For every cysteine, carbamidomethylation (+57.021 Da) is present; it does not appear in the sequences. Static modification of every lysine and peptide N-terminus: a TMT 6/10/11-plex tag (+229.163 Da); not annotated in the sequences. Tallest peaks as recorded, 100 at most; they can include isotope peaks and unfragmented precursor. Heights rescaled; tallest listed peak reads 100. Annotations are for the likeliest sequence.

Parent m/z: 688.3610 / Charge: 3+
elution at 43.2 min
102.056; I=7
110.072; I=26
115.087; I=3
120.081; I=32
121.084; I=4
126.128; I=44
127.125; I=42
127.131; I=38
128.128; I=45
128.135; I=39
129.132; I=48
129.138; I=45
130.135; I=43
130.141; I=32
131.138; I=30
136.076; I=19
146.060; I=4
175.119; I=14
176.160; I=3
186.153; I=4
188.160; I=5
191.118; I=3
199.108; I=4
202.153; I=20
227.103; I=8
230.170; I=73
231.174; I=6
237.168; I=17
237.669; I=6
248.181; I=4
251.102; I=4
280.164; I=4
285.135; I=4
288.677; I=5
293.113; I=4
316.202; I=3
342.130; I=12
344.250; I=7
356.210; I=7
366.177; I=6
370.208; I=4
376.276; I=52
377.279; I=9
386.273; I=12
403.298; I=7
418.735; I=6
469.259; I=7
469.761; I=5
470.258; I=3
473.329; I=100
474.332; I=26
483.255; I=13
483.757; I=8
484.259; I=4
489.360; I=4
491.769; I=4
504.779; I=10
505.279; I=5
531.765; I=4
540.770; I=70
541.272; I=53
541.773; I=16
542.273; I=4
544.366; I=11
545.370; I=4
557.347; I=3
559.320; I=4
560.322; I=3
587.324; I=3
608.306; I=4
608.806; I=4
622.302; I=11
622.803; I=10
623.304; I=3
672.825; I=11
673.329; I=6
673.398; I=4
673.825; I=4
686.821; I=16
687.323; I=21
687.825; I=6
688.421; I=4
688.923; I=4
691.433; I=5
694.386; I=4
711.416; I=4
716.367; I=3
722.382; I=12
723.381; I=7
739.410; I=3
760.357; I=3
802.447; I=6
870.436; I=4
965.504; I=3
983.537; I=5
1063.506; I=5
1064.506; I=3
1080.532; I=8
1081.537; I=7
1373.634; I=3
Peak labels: 376.28: y1; 473.33: y2; 237.17: y2++; 544.37: y3; 691.43: y4; 983.54: y6; 386.27: b1; 288.68: b2++; 739.41: b3; 370.21: b3++; 418.74: b4++; 965.50: b5; 483.26: b5++; 1080.53: b6; 540.77: b6++; 622.30: b7++; 760.36: b9++; 559.32: b2-NH3; 280.16: b2-NH3++; 722.38: b3-NH3; 1063.51: b6-NH3; 531.77: b6-H2O++; 711.42: a3; 199.11: int(PE-CO); 227.10: int(PE); 293.11: int(YE); 342.13: int(PED); 102.06: E immonium; 120.08: F immonium; 136.08: Y immonium; 230.17: cleaved tag; 126.13: tag reporter; 127.13: tag reporter; 127.13: tag reporter; 128.13: tag reporter; 128.14: tag reporter; 129.13: tag reporter; 129.14: tag reporter; 130.14: tag reporter; 130.14: tag reporter; 131.14: tag reporter; 121.08: F immonium isotope; 231.17: cleaved tag isotope; 237.67: y2++ isotope; 377.28: y1 isotope; 474.33: y2 isotope; 483.76: b5++ isotope; 484.26: b5++ 2nd isotope; 541.27: b6++ isotope; 541.77: b6++ 2nd isotope; 542.27: b6++ 3rd isotope; 545.37: y3 isotope; 622.80: b7++ isotope; 623.30: b7++ 2nd isotope; 723.38: b3-NH3 isotope; 1064.51: b6-NH3 isotope; 1081.54: b6 isotope
Proposed peptide: RW[Trp->Kynurenin]YPEDYEFAPK, 0.90
Modifications: oxidation to kynurenine on W2
Formula: C92[13C]8H141N19[15N]2O26
Precursor mass error: +2.2 ppm
Explained intensity: 80%
Backbone bonds with an ion: 11 of 11
Protein's organism: Mus musculus
Neutral mass: 2062.061 Da
Stretches of unproven order: none

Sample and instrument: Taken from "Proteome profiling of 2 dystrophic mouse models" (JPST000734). The sample analysed here came from Mus musculus. Proteolytic enzyme: trypsin. Mass spectrometer Q Exactive, fragmentation HCD.